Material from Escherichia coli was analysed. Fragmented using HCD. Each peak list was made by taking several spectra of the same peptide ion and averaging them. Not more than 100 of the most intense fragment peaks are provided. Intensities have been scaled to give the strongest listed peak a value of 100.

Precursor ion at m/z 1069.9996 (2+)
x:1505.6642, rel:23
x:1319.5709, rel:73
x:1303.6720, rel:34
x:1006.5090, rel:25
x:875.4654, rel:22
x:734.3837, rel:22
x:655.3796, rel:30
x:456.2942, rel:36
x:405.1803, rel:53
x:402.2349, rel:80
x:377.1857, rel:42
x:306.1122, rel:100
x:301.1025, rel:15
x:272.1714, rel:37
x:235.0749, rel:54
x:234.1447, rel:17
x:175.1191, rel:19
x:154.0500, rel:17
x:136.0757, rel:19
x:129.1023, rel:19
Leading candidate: SM(ox)AVVGC(cam)DPSIMGYGPVPASK (strong, 90%)
Molecular formula: C91H147N23O30S3 | Calculated mass: 2137.9846 Da | Share of listed intensity explained: 67% | Backbone bonds with an ion: 9 of 20 | Organism: Escherichia coli | Order not fixed by the main ion series: S1-M2, V5-D8, P9-I11, G13-Y14, G15-V17, P18-A19, S20-K21
Ions assigned:
234.1447: y2 +SK
402.2349: y4 +PA
655.3796: y7 +GPV
875.4654: y9 +GY
1006.5090: y10 +M
1303.6720: y13 +PSI
235.0749: b2 +SM(ox)
306.1122: b3 +A
405.1803: b4 +V
129.1023: y1-18
377.1857: a4
136.0757: imm(Y)